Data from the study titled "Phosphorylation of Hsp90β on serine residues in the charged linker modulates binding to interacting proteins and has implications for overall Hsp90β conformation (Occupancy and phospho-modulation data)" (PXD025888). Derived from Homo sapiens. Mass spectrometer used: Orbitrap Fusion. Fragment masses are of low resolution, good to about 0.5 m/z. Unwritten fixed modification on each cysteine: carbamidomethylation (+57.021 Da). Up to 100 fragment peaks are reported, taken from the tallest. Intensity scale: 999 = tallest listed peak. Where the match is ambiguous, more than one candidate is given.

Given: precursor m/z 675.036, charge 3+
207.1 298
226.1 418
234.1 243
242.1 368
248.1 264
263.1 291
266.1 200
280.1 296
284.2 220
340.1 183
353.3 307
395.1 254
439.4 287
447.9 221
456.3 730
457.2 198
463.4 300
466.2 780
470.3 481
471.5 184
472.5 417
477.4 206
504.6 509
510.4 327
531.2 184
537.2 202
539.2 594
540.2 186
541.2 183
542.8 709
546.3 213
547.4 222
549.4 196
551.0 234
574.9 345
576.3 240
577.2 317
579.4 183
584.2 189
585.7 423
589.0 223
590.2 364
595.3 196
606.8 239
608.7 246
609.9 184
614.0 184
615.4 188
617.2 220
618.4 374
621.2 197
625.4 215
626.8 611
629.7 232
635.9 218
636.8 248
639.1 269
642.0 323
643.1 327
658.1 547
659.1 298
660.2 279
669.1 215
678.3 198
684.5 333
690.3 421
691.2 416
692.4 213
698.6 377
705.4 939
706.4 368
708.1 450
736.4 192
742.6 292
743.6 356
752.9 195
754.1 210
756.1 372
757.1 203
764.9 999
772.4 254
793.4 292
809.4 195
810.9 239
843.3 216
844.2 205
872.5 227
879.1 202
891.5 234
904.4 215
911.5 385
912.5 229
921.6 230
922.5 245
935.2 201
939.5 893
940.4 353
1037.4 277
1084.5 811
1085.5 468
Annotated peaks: nothing assigned
Candidate sequences: unassigned
Observed mass: 2022.086 Da